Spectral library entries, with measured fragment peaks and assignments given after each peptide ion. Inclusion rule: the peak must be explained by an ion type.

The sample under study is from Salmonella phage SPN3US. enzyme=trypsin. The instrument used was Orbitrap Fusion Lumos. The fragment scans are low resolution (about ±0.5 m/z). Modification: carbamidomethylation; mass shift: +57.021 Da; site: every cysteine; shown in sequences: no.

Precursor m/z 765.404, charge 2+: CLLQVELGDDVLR
133.00 9 a1
175.16 28 y1
246.11 100 a2
274.09 61 b2
288.15 10 y2
359.14 15 a3
387.21 53 y3 or b3
502.26 28 y4
515.27 9 b4
674.28 22 y6
787.40 25 y7
916.44 41 y8
1015.45 37 y9
1126.47 12 b10-NH3
1143.52 17 b10 or y10
1256.59 15 y11
Certainty: 99%